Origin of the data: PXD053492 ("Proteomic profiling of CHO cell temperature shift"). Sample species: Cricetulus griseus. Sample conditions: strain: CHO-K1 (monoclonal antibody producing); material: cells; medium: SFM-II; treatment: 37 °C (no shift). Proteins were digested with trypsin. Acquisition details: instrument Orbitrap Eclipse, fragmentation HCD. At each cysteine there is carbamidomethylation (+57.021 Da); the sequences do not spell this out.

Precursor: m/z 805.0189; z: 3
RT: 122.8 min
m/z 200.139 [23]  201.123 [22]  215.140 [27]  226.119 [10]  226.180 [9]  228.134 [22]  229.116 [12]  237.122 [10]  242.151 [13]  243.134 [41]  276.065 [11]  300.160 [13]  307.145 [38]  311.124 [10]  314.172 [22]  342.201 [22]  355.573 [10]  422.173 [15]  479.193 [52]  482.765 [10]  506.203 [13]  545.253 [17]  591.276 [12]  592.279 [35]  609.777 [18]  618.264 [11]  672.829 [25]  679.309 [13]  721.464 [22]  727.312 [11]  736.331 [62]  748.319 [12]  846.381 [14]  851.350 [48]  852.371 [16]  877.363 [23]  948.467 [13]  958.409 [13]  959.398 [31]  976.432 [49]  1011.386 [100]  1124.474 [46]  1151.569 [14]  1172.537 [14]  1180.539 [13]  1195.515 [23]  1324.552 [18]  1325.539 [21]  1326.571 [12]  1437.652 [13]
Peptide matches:
  NLQTCMEVLEALCDGSLGDCK (99%)
Modified residues: only the fixed ones
Molecular formula: C96H161N27O37S4
Error: -3.3 ppm
Neutral mass: 2412.035 Da
Stretches of unproven order: N1-L2, Q3-M6, C20-K21
Identified fragments: 1011.386 (y9) | 736.331 (y7) | 479.193 (y4) | 976.432 (b8) | 851.350 (y8) | 1124.474 (y10) | 243.134 (LE internal) | 307.145 (y2) | 592.279 (y5) | 959.398 (b8-NH3) | 215.140 (LE-CO internal) | 200.139 (a2) | 1195.515 (y11) | 877.363 (b7) | 228.134 (b2) | 314.172 (LEA internal) | 342.201 (EVL internal) | 201.123 (SL internal) | 1324.552 (y12) | 422.173 (y3) | 1437.652 (y13) | 958.409 (b8-H2O) | 242.151 (LQ internal) | 506.203 (y9²⁺) | 679.309 (y6) | 748.319 (b6) | 276.065 (CD internal)